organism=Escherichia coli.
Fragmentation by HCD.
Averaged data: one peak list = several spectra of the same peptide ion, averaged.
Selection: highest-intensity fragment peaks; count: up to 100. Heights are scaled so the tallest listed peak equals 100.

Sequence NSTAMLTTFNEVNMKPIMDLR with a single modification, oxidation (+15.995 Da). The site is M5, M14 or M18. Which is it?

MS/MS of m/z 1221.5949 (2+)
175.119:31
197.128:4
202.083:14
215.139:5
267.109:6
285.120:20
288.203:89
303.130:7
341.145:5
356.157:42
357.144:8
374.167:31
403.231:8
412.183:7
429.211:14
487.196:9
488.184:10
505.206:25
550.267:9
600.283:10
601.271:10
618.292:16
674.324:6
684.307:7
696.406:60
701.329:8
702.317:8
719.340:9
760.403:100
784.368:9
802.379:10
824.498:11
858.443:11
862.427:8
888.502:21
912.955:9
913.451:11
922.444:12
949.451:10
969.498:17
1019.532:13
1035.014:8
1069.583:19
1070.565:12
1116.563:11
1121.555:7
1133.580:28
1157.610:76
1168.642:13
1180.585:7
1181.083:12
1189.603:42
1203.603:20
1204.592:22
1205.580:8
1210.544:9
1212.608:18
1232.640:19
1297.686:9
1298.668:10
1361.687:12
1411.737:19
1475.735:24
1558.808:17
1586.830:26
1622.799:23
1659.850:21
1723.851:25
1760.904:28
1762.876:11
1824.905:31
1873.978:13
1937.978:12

The assignment to M18 agrees with y4 at 550.267, y6 at 760.403 and y7 at 888.502, while the assignment to M14 does not. Compatible with y6 at 760.403, y9 at 1133.580 and y15 at 1824.905: M18. Not compatible: M5. Localized to M18: NSTAMLTTFNEVNMKPIM(+15.99)DLR.

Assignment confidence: almost certain, 99%
Fragment annotation: [(175.119, "y1 +R"), (288.203, "y2 +L"), (403.231, "y3 +D"), (550.267, "y4 +M(+15.99)"), (760.403, "y6 +PI"), (888.502, "y7 +K"), (1019.532, "y8 +M"), (1133.580, "y9 +N"), (1232.640, "y10 +V"), (1361.687, "y11 +E"), (1475.735, "y12 +N"), (1622.799, "y13 +F"), (1723.851, "y14 +T"), (862.427, "y14++"), (1824.905, "y15 +T"), (912.955, "y15++"), (1937.978, "y16 +L"), (969.498, "y16++"), (1035.014, "y17++ +M"), (202.083, "b2 +NS"), (303.130, "b3 +T"), (374.167, "b4 +A"), (505.206, "b5 +M"), (618.292, "b6 +L"), (719.340, "b7 +T"), (1210.544, "b11"), (696.406, "y6-CH4SO"), (824.498, "y7-CH4SO"), (1069.583, "y9-CH4SO"), (1116.563, "y9-NH3"), (1168.642, "y10-CH4SO"), (1297.686, "y11-CH4SO"), (1411.737, "y12-CH4SO"), (1558.808, "y13-CH4SO"), (1659.850, "y14-CH4SO"), (1760.904, "y15-CH4SO"), (1873.978, "y16-CH4SO"), (285.120, "b3-H2O"), (356.157, "b4-H2O"), (357.144, "b4-NH3"), (487.196, "b5-H2O"), (488.184, "b5-NH3"), (600.283, "b6-H2O"), (601.271, "b6-NH3"), (701.329, "b7-H2O"), (702.317, "b7-NH3"), (802.379, "b8-H2O"), (949.451, "b9-H2O"), (1189.603, "parent-CH4SO++"), (197.128, "internal-LT-H2O"), (215.139, "internal-LT"), (913.451, "y15++ isotope"), (1298.668, "y11-CH4SO isotope")]